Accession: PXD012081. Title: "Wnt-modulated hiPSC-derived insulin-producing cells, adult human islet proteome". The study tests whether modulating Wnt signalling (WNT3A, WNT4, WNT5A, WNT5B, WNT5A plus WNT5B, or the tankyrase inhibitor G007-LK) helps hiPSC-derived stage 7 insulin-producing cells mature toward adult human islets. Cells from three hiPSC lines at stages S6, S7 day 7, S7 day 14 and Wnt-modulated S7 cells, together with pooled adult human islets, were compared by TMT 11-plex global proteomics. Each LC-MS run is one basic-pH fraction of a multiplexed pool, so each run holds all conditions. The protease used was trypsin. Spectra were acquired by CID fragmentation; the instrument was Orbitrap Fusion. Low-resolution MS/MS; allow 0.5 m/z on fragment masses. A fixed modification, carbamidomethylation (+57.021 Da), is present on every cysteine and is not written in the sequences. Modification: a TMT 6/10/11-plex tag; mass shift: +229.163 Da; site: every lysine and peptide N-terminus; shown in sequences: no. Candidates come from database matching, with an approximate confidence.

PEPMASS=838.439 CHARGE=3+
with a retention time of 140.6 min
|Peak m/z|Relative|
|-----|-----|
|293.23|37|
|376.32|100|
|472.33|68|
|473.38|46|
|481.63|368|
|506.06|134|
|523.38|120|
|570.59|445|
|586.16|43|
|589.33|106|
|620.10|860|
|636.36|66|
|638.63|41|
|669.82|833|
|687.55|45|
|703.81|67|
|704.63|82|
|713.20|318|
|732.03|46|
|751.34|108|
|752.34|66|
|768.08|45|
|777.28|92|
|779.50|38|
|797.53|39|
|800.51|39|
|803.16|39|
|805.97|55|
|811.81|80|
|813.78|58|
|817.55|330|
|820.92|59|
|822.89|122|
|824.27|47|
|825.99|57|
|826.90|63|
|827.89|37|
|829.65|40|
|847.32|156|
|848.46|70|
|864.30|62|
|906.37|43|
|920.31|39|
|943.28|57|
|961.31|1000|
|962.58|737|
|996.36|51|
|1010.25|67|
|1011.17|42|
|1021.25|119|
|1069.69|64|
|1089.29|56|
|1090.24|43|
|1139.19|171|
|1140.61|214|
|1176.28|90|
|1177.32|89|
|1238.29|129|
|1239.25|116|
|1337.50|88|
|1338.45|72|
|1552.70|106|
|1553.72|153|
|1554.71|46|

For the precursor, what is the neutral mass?
2512.295 Da [(m/z − 1.00728) × 3].

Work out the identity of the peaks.
- 376.32: y1+ or y4++
- 472.33: b2+
- 481.63: y6++
- 506.06: y2-NH3+ or b6++
- 523.38: y2+
- 589.33: y8++
- 620.10: b8++
- 636.36: y3+
- 669.82: b9++
- 703.81: b10-H2O++
- 713.20: b10++
- 751.34: y4+
- 777.28: b11++
- 847.32: b5+
- 848.46: b5+ isotope
- 864.30: y5+
- 906.37: y13-H2O++
- 961.31: y6+
- 1010.25: b6+
- 1011.17: b6+ isotope
- 1021.25: y15++
- 1069.69: b16++
- 1139.19: b7+
- 1238.29: b8+
- 1239.25: b8+ isotope
- 1337.50: b9+
- 1338.45: b9+ isotope
- 1552.70: b11+

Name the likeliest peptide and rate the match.
NQPDYYEVVSQPIDLM[Oxidation]K
Conf.: 99%